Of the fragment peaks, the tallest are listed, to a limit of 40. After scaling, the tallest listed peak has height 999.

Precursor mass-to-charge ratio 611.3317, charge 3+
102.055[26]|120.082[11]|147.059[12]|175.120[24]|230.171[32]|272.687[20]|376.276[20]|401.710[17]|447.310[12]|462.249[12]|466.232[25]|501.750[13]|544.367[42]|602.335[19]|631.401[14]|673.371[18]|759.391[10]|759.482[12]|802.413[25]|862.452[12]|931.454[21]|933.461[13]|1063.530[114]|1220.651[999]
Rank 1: (tmt)-GDVTAEEAAGASPAK(tmt) (0.90)
Mods: a TMT 6/10/11-plex tag on the N-terminus and a TMT 6/10/11-plex tag on K15
Residues whose order the peaks leave open: G1-T4, A8-A11
What each peak is:
  544.37 y3
  230.17 intact tag
  102.06 imm E
  802.41 b6
  931.45 b7
  376.28 y1
  272.69 y3^2
  602.34 b4
  673.37 b5
  631.40 y4
  447.31 y2

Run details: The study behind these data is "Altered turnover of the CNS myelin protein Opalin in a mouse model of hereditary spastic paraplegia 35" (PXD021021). The sample originates from Mus musculus. Sample conditions: material: brain myelin; mixed conditions: wild type and FA2H knockout at 6, 13 and 17 months. Cleaved with trypsin. Which instrument? LTQ Orbitrap Velos. The peak lists were processed by MaxQuant, which moves fragments of known charge to their 1+ m/z.